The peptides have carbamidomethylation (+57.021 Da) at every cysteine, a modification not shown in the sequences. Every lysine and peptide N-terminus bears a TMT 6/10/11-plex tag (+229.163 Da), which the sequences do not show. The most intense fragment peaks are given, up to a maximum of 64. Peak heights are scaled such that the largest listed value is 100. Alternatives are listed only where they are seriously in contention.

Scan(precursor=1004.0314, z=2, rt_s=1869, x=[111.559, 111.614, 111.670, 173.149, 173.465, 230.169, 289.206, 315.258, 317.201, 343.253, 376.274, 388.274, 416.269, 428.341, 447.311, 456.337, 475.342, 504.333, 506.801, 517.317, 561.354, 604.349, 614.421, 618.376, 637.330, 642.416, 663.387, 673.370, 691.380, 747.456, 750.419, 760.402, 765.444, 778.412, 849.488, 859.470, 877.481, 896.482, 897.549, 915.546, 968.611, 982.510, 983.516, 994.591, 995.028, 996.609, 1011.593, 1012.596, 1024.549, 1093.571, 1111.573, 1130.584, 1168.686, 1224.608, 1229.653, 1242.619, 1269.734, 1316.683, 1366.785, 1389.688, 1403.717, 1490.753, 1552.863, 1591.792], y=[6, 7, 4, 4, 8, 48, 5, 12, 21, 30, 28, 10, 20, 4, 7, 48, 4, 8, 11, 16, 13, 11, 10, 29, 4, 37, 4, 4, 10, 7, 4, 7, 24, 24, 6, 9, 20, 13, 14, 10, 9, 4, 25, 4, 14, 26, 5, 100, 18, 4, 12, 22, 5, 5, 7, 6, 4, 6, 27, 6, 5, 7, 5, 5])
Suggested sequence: SVTSSSVFSMFGGGAK
Match probability: 99%
Modified residues: only the fixed ones
Molecular formula: C83[13C]8H145N19[15N]2O27S
Precursor error: -3.3 ppm
Share of listed intensity explained: 54%
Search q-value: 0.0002
Source protein: Ran-specific GTPase-activating protein 1-like protein (CTHT_0026550, G0S6K6)
Organism: Chaetomium thermophilum
Stretches of unproven order: none
Assigned peaks: y1 376.27, y2 447.31, y3 504.33, y4 561.35, y5 618.38, y6 765.44, y7 896.48, y8 983.52, y9 1130.58, y10 1229.65, y11 1316.68, y12 1403.72, y13 1490.75, y14 1591.79, b1 317.20, b2 416.27, b3 517.32, b4 604.35, b5 691.38, b6 778.41, b7 877.48, b8 1024.55, b9 1111.57, b10 1242.62, b11 1389.69, b5-H2O 673.37, b6-H2O 760.40, b7-H2O 859.47, b9-H2O 1093.57, b10-H2O 1224.61, a1 289.21, a2 388.27, a5 663.39, a6 750.42, a7 849.49, precursor-H2O²⁺ 995.03, tag ion 230.17
Likely interfering peptide: IIWPTGVPPAGSQVK (2+), giving b2 456.34, y2 475.34, b3 642.42, y5 747.46, y7 915.55, b7 996.61, y8 1012.60, y10 1168.69, y11 1269.73, y12 1366.79, y13 1552.86

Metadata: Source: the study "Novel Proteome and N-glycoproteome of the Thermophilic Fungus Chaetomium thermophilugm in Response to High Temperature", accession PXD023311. The sample is from Thermochaetoides thermophila. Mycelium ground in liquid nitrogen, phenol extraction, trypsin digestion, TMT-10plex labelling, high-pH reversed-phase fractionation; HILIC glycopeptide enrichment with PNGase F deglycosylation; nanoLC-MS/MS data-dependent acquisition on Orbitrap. Sample conditions: strain: CGMCC 3.17990; material: mycelium; medium: CCM medium; time: 3 days growth; temperature: 30, 50 and 55 °C mixed in one TMT set; fraction: 14. For digestion, trypsin was used. Instrument: Q Exactive Plus (fragmentation by HCD).